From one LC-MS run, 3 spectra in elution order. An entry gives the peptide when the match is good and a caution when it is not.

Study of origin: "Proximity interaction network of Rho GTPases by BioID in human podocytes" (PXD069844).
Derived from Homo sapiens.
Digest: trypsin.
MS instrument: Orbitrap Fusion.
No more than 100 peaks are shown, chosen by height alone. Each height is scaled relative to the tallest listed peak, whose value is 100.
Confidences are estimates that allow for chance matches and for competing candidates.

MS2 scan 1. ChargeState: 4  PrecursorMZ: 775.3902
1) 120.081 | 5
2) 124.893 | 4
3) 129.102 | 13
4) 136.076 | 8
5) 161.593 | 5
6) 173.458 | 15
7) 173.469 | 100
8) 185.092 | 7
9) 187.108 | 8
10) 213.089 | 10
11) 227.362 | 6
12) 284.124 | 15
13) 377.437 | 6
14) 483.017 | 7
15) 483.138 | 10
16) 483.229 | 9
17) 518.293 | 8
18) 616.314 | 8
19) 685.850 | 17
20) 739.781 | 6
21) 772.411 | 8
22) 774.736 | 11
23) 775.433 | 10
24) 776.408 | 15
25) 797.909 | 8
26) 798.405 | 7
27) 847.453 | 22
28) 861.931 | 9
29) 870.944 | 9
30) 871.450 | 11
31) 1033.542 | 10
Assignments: 847.453 is y7; 685.850 is y11^2; 871.450 is y14^2+i; 1033.542 is y8; 870.944 is y14^2; 861.931 is y14-H2O^2; 518.293 is y4; 136.076 is immonium Y; 797.909 is y13-NH3^2; 798.405 is y13-NH3^2+i
Sequence: SKELTTEIDNNIEQISSYK[Carboxymethyl]SEITELR (prob. 0.35)

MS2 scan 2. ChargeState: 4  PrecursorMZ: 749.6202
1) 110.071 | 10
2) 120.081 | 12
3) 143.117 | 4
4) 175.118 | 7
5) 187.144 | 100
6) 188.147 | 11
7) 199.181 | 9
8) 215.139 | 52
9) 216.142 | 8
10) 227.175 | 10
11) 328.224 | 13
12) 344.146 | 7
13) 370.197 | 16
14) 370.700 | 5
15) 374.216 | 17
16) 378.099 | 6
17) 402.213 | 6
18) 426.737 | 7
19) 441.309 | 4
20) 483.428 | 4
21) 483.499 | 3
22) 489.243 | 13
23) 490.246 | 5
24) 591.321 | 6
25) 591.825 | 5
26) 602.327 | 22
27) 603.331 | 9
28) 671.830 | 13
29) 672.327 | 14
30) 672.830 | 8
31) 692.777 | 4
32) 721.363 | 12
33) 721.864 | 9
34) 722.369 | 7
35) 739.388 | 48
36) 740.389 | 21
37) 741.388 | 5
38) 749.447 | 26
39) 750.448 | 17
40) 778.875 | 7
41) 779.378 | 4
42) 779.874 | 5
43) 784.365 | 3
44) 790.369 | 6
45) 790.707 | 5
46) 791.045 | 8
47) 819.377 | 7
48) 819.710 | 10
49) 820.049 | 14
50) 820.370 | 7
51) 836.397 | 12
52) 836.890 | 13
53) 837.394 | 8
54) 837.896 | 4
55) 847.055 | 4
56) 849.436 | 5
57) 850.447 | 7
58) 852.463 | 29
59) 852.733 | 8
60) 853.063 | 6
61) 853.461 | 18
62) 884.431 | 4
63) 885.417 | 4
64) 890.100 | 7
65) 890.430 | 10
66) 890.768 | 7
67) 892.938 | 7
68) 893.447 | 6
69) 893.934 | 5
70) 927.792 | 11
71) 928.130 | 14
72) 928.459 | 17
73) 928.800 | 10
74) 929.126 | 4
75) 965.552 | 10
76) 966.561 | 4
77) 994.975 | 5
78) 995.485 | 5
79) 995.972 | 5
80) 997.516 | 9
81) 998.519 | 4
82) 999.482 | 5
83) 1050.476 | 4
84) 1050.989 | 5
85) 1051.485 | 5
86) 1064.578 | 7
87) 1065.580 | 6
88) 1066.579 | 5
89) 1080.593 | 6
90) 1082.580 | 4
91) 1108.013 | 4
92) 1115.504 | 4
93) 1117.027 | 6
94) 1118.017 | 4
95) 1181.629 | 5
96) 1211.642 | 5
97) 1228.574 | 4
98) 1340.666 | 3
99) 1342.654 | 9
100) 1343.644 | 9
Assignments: 187.144 is a2; 215.139 is b2; 739.388 is y6; 852.463 is y7; 602.327 is y5; 740.389 is y6+i; 853.461 is y7+i; 374.216 is y3; 928.459 is y24^3+2i; 370.197 is y6^2; 672.327 is y11^2+i; 928.130 is y24^3+i; 820.049 is y21^3+2i; 328.224 is b3; 671.830 is y11^2; 489.243 is y4; 120.081 is immonium F; 836.397 is y14^2; 721.363 is y12^2; 188.147 is a2+i; 927.792 is y24^3; 928.800 is y24^3+3i; 890.430 is y23^3+i; 227.175 is internal-LL; 110.071 is immonium H; 965.552 is y8; 819.710 is y21^3+i; 1342.654 is y11; 199.181 is internal-LL-CO; 721.864 is y12^2+i; 603.331 is y5+i; 791.045 is y20^3+2i; 672.830 is y11^2+2i; 216.142 is b2+i; 892.938 is y15^2; 890.768 is y23^3+2i; 819.377 is y21^3; 778.875 is y13^2; 426.737 is y7^2; 175.118 is y1; 344.146 is internal-LDD; 1064.578 is b10; 890.100 is y23^3; 722.369 is y12^2+2i; 378.099 is internal-C[Carboxymethyl]TD; 893.447 is y15^2+i; 591.321 is y10^2; 790.369 is y20^3; 1080.593 is y9; 1065.580 is b10+i; 994.975 is y17^2; 741.388 is y6+2i; 370.700 is y6^2+i; 1066.579 is b10+2i; 1181.629 is y10; 779.874 is y13^2+2i; 1211.642 is b11; 790.707 is y20^3+i; 490.246 is y4+i; 591.825 is y10^2+i; 995.485 is y17^2+i; 1108.013 is y19-NH3^2; 1050.476 is y18-NH3^2; 779.378 is y13^2+i; 884.431 is y15-NH3^2; 966.561 is y8+i; 1228.574 is y21^2; 441.309 is b4
Sequence: TLLIVSHDQGFLDDVC[Carboxymethyl]TDIIHLDAQR (prob. 0.90)

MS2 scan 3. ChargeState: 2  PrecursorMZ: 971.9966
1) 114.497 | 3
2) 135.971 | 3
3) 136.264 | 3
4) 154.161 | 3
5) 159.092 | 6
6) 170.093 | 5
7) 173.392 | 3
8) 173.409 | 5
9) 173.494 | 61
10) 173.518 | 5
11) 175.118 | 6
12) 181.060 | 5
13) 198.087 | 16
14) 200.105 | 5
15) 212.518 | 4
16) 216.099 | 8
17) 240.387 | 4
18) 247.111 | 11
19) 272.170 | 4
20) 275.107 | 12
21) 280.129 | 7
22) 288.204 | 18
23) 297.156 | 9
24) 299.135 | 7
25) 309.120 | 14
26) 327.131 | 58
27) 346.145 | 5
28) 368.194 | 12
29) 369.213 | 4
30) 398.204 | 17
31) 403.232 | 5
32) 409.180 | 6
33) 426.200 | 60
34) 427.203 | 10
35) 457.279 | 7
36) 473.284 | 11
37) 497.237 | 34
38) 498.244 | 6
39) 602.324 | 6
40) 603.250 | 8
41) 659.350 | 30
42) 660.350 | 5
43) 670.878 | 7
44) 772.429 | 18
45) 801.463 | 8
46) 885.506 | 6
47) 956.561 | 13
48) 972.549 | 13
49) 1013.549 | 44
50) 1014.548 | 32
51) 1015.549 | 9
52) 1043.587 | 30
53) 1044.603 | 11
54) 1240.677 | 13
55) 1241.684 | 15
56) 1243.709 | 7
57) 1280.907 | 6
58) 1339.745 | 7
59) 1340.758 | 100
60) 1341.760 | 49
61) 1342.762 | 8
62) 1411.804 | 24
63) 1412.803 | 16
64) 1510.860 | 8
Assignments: 1340.758 is y11+i; 1341.760 is y11+2i; 1013.549 is y8; 1014.548 is y8+i; 288.204 is y2; 1241.684 is y10+i; 1240.677 is y10; 275.107 is b2; 247.111 is a2; 1015.549 is y8+2i; 801.463 is y6; 1342.762 is y11+3i; 603.250 is b5; 1339.745 is y11; 159.092 is immonium W; 175.118 is y1; 403.232 is y3; 346.145 is b3
Sequence: C[Carboxymethyl]LAQEVNIPDWIVDLR picked at isotope +1 (prob. 0.99)